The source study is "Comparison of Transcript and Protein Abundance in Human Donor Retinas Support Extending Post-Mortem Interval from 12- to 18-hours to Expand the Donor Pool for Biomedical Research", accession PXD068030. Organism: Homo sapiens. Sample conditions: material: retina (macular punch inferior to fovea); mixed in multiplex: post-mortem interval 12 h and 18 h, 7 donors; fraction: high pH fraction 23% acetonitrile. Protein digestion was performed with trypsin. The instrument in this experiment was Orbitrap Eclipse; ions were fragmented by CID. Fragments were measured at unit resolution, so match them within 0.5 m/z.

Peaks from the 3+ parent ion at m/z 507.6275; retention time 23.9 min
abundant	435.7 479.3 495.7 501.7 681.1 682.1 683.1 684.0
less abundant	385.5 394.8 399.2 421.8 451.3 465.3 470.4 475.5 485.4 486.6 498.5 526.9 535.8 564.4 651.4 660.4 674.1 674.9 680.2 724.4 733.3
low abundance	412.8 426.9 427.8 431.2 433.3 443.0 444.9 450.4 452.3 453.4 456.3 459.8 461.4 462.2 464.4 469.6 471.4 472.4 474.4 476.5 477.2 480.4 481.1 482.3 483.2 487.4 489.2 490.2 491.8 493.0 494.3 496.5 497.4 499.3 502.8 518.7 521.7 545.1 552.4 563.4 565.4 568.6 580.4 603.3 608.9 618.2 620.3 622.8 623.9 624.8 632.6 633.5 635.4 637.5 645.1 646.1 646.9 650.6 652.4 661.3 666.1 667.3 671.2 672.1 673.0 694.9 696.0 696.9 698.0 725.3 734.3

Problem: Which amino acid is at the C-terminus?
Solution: Lysine, i.e. K.

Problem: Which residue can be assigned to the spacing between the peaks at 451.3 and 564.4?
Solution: With a residue mass of 113.1, leucine or isoleucine (L/I) matches the gap of 113.1.

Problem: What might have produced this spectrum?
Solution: [TMTpro]-QQGDHSLK[TMTpro]
Estimated confidence: almost certain, 99%

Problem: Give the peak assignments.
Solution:
ion	m/z
y4²⁺	394.8
b5²⁺	435.7
y1	451.3
b6-H2O²⁺	470.4
b6²⁺	479.3
prec-H2O³⁺	501.7
b7-H2O²⁺	526.9
b7²⁺ or y7-H2O²⁺	535.8
y2	564.4
y2 isotope	565.4
y3	651.4
y3 isotope	652.4
b4	733.3
b4 isotope	734.3

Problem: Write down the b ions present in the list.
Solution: b4, b5 and b6.

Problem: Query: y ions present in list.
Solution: y1, y2, y3 and y4.

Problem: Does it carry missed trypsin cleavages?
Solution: None present.

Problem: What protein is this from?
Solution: Splicing factor 3B subunit 2 (SF3B2, Q13435), residues 166 to 173.